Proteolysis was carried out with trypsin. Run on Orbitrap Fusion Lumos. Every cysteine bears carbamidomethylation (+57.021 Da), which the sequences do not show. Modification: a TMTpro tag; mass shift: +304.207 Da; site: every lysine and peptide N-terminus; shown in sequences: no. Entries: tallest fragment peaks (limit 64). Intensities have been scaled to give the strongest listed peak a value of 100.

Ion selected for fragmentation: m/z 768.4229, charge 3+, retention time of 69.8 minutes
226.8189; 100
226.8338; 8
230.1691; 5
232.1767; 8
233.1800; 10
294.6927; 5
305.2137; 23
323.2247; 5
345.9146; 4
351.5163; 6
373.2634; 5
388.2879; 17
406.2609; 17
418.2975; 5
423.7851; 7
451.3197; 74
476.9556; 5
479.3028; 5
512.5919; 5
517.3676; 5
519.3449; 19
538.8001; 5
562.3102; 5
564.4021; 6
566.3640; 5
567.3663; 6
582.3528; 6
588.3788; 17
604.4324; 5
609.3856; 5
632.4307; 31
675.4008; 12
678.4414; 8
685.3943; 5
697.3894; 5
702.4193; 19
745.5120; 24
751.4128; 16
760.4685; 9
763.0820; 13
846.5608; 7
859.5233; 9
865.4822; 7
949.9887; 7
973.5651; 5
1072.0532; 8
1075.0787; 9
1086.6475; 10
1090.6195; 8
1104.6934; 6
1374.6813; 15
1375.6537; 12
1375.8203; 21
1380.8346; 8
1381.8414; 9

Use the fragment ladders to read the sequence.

Neutral precursor mass: 2302.247 Da, from m/z 768.4229 at charge 3+.

Reading the y ions from the C-terminus, with water plus a proton (19.018) as the start:
y1 451.3197: +432.3019 = K(+304.21)
y2 588.3788: +137.0591 = H
y3 702.4193: +114.0405 = N
y4 865.4822: +163.0629 = Y
Step from the final y ion to the whole peptide (MH+): 1437.77 = a gap, not read here

b fragments, read from the N-terminus, starting with one proton (1.007):
b1 406.2609: +405.2536 = T with the terminal +304.21
b2 519.3449: +113.0840 = L/I
b3 632.4307: +113.0858 = L/I
b4 745.5120: +113.0813 = L/I
b5 846.5608: +101.0488 = T
b7 1090.6195: +244.0587 = possibly D + E (order not shown)

The complement of y 865.4822 lies 348.16 from b 1090.6195: a gap, not read here

These steps get as far as TLLLT[244.0587][348.16]YNHK, leaving the gaps open. Each L may be isoleucine.

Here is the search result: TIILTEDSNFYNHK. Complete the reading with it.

244.0587 = ED (calculated 244.070)
348.16 = SNF (calculated 348.143)
Total: 2302.245 Da calculated, 2302.247 Da from the precursor.

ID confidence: 0.99
Explained peaks:
y2++	294.6927
tag ion	305.2137
b1	406.2609
y1	451.3197
b2	519.3449
y2	588.3788
a3	604.4324
b3	632.4307
y3-NH3	685.3943
y3	702.4193
b4	745.5120
b5	846.5608
y4	865.4822
b7	1090.6195
Looks chimeric with: QELLANIK (2+), giving b2 562.3102, y2 564.4021, b3 675.4008, y3 678.4414, b5 859.5233, b6 973.5651, b7 1086.6475, y7 1104.6934